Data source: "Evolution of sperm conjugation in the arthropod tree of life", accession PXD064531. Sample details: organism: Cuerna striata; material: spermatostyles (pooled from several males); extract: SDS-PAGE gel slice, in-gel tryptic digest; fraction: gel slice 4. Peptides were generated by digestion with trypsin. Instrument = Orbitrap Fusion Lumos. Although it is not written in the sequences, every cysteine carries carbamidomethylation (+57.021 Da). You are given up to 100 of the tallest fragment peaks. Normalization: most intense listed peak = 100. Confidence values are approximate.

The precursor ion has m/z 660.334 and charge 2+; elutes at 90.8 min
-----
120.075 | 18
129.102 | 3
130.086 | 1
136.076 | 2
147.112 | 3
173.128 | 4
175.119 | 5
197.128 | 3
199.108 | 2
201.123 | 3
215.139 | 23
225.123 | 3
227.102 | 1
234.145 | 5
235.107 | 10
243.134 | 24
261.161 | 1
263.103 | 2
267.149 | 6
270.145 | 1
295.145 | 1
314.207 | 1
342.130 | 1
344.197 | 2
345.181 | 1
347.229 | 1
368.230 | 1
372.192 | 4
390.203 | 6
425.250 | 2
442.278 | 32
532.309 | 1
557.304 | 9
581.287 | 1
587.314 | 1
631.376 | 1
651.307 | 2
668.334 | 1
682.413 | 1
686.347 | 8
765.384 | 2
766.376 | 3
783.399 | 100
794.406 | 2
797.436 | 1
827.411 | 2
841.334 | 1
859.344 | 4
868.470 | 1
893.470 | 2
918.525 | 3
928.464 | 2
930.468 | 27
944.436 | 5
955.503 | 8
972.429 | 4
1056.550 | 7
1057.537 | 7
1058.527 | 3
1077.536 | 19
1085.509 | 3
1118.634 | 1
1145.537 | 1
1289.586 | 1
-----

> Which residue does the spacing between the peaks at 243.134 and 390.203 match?
Spacing 147.069 -> phenylalanine (F), residue mass 147.068.

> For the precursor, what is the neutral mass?
1318.653 Da, the result of (m/z minus 1.00728) times 2.

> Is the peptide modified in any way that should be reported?
None.

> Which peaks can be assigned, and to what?
175.119,y(1)
442.278,y(4)
557.304,y(5)
686.347,y(6)
783.399,y(7)
930.468,y(8)
1077.536,y(9)
243.134,b(2)
390.203,b(3)
368.230,y(3)-NH3
425.250,y(4)-NH3
668.334,y(6)-H2O
765.384,y(7)-H2O
766.376,y(7)-NH3
225.123,b(2)-H2O
372.192,b(3)-H2O
215.139,a(2)
199.108,internal-PE-CO
227.102,internal-PE
261.161,internal-LF
267.149,internal-FF-CO
295.145,internal-FF
342.130,internal-PED

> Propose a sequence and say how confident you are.
ELFFPEDGPLR, 99%

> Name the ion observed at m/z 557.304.
m/z 557.304 = y(5); the last 5 residues (DGPLR), charge 1+.

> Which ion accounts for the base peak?
For m/z 783.399, the assignment is y(7): the last 7 residues (PEDGPLR), charge 1+.